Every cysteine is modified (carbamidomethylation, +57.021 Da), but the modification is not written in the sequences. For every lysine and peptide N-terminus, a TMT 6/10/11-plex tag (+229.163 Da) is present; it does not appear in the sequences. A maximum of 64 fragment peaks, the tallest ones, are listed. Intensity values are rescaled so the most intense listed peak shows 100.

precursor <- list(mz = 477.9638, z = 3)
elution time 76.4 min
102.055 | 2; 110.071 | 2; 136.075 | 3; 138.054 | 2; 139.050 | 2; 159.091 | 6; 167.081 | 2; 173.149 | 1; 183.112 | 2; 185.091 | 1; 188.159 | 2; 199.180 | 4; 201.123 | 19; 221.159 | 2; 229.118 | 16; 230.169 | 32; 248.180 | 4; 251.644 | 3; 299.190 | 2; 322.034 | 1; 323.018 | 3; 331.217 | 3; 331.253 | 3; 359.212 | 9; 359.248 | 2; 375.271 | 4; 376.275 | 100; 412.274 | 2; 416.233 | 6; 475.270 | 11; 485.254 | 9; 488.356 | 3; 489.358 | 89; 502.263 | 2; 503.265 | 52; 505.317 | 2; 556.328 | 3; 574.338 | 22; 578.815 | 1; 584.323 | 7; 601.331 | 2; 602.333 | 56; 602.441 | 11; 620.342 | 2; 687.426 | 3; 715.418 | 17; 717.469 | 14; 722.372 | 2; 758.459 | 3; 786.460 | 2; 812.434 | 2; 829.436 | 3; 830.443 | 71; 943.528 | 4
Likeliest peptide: EGSVLDILK
Est. probability: 0.99
Modifications: only the fixed ones; Molecular formula: C59[13C]8H116N12[15N]2O19; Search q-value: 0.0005; Source protein: Nuclear pore complex protein Nup153 (Nup153, E9Q3G8); Protein positions: 601-609; Protein's organism: Mus musculus; Observed mass: 1430.870 Da; Order taken from the database: none
Matched peaks: imm. E (102.055) | internal LD-CO (201.123) | internal LD (229.118) | cleaved tag (230.169) | a1 (331.217) | b1 (359.212) | y1-NH3 (359.248) | y1 (376.275) | b2 (416.233) | a3 (475.270) | b3-H2O (485.254) | y2 (489.358) | b3 (503.265) | a4 (574.338) | b4-H2O (584.323) | b4 (602.333) | y3 (602.441) | a5 (687.426) | b5 (715.418) | y4 (717.469) | b6-H2O (812.434) | b6 (830.443) | b7 (943.528)

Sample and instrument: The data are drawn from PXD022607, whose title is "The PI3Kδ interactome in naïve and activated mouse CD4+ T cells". Organism of origin: Mus musculus. Streptavidin pull-down of p110δ-AviTag or control from lysates; in-gel trypsin digestion; TMT10plex labelling; high-pH reversed-phase fractionation; nLC-MS/MS on Q Exactive Plus with HCD. Sample details: material: CD4+ T cell blasts; extract: streptavidin affinity purification; mixed: p110δ-AviTag vs control pull-down, unstimulated vs TCR-stimulated. Proteins were subjected to digestion with trypsin. MS instrument: Q Exactive Plus | fragmentation: HCD.